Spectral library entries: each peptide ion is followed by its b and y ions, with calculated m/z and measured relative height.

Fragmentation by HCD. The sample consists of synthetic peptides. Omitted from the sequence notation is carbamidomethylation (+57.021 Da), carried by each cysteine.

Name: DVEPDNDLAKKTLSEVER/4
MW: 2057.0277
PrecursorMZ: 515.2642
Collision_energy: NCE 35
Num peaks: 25
175.119 34 y1
215.103 60 b2
304.162 7 y2
344.145 7 b3
403.230 18 y3
417.222 1 y7^2
425.254 4 y11^3
463.596 3 y12^3
481.269 15 y8^2
501.611 10 y13^3
532.273 16 y4
539.953 13 y14^3
545.317 16 y9^2
572.304 100 y15^3
580.835 16 y10^2
619.305 67 y5
637.377 18 y11^2
694.891 12 y12^2
732.389 24 y6
751.912 14 y13^2
809.426 26 y14^2
833.436 32 y7
857.952 1 y15^2
961.531 9 y8
1089.626 1 y9

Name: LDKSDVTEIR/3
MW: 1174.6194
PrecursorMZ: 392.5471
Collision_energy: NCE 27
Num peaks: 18
175.119 17 y1
229.118 5 b2
259.650 14 y4^2
280.140 14 b5^2
288.203 66 y2
329.674 2 b6^2
380.198 3 b7^2
417.246 62 y3
444.245 3 b4
474.261 16 y8^2
501.261 2 b9^2
518.293 100 y4
531.775 40 y9^2
559.272 41 b5
617.362 11 y5
658.341 18 b6
732.389 11 y6
819.421 37 y7

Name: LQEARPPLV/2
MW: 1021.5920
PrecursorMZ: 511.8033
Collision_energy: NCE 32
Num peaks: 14
118.086 6 y1
231.170 1 y2
242.150 24 b2
328.223 2 y3
348.195 4 b6^2
371.193 2 b3
396.722 5 b7^2
425.276 16 y4
581.377 5 y5
598.331 5 b5
652.414 26 y6
781.457 100 y7
905.520 4 b8
909.515 11 y8

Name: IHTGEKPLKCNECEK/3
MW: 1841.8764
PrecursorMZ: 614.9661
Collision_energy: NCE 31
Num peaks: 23
147.113 6 y1
251.150 68 b2
276.155 3 y2
352.198 8 b3
382.208 1 b7^2
420.155 1 y6^2
436.186 5 y3
484.202 4 y7^2
538.262 2 b5
589.271 9 y9^2
653.318 13 y10^2
666.357 1 b6
679.272 4 y5
717.839 2 y11^2
746.350 22 y12^2
796.874 100 y13^2
839.302 16 y6
848.893 1 b14^2
865.403 6 y14^2
876.494 1 b8
967.397 7 y7
1080.481 2 y8
1177.534 20 y9

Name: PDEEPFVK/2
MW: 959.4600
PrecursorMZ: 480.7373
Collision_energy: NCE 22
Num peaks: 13
147.113 26 y1
213.087 39 b2
246.181 7 y2
342.130 13 b3
393.250 1 y3
471.172 28 b4
490.302 39 y4
568.225 5 b5
619.345 16 y5
715.293 16 b6
748.388 67 y6
814.362 21 b7
863.415 100 y7

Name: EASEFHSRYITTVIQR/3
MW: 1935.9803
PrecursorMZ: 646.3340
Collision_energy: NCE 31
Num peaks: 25
175.119 12 y1
201.087 13 b2
288.119 4 b3
303.178 4 y2
416.262 18 y3
417.162 3 b4
472.715 8 b8^2
515.330 15 y4
554.246 13 b9^2
575.341 9 y9^2
610.788 7 b10^2
616.378 28 y5
618.857 62 y10^2
661.312 5 b11^2
687.386 76 y11^2
701.289 4 b6
711.836 1 b12^2
717.425 61 y6
760.920 68 y12^2
825.442 25 y13^2
830.509 8 y7
868.958 100 y14^2
904.476 19 y15^2
944.422 1 b8
993.573 7 y8

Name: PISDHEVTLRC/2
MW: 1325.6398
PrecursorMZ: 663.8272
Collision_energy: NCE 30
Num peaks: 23
179.048 10 y1
211.144 28 b2
298.176 10 b3
335.150 8 y2
413.203 25 b4
448.234 7 y3
457.729 26 y7^2
515.243 10 y8^2
549.281 28 y4
550.262 22 b5
558.759 100 y9^2
574.807 28 b10^2
615.301 45 y10^2
648.350 31 y5
679.305 19 b6
777.392 37 y6
778.373 17 b7
879.421 4 b8
914.451 43 y7
992.505 3 b9
1029.478 17 y8
1116.510 65 y9
1229.594 6 y10

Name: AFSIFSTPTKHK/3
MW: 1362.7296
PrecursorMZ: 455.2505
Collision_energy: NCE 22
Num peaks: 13
147.113 2 y1
219.113 15 b2
284.172 1 y2
305.687 2 y5^2
306.145 3 b3
399.727 2 y7^2
473.261 19 y8^2
529.803 9 y9^2
573.319 100 y10^2
610.367 5 y5
646.854 10 y11^2
798.447 3 y7
945.515 3 y8

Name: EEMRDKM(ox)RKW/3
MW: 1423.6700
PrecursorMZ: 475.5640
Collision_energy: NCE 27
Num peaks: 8
205.097 17 y1
259.092 14 b2
318.668 10 y4^2
382.715 100 y5^2
583.800 97 y8^2
610.797 83 b9^2
648.321 55 y9^2
661.261 48 b5

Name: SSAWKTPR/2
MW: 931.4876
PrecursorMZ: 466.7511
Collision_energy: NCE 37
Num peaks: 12
175.071 16 b2
175.119 100 y1
246.108 3 b3
251.161 4 y4^2
272.172 30 y2
344.200 10 y5^2
373.219 44 y3
379.719 6 y6^2
423.235 9 y7^2
501.314 84 y4
687.394 38 y5
758.431 23 y6

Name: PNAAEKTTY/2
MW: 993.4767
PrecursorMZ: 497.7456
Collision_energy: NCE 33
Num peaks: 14
182.081 47 y1
212.103 100 b2
283.140 52 b3
354.177 15 b4
356.679 6 y6^2
407.209 8 b8^2
483.220 18 b5
512.271 29 y4
611.315 9 b6
641.314 28 y5
712.362 32 b7
783.388 34 y7
813.410 8 b8
897.431 45 y8